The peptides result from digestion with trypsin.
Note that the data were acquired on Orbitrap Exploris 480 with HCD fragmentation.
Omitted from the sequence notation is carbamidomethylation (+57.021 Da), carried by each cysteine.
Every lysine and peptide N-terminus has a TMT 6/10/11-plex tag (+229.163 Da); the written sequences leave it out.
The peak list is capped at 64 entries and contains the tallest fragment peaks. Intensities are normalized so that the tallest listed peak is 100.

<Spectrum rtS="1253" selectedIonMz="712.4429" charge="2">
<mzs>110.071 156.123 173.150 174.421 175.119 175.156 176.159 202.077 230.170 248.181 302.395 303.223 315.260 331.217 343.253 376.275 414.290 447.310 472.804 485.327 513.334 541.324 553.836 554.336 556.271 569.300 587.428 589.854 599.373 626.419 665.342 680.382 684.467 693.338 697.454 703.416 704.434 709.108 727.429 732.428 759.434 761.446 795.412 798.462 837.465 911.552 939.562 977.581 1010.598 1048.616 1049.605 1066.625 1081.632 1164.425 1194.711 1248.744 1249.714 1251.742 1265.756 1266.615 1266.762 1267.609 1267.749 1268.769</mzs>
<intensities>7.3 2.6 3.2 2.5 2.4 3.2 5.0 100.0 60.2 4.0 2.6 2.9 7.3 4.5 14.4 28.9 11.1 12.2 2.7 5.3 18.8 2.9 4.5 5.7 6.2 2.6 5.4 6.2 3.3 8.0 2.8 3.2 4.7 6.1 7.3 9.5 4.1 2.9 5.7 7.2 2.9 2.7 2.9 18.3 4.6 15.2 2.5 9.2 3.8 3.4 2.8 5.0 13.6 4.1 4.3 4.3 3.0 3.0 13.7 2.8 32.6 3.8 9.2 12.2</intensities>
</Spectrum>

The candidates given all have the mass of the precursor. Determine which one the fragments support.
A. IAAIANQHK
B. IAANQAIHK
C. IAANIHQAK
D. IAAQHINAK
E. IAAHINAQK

B; IAANQAIHK.

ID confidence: secure
Assignments: 376.275 -> y1+; 513.334 -> y2+; 626.419 -> y3+; 697.454 -> y4+; 939.562 -> y6+; 1010.598 -> y7+; 1081.632 -> y8+; 541.324 -> y8++; 343.253 -> b1+; 414.290 -> b2+; 485.327 -> b3+; 599.373 -> b4+; 727.429 -> b5+; 798.462 -> b6+; 911.552 -> b7+; 1048.616 -> b8+; 315.260 -> a1+; 110.071 -> imm(H); 230.170 -> intact tag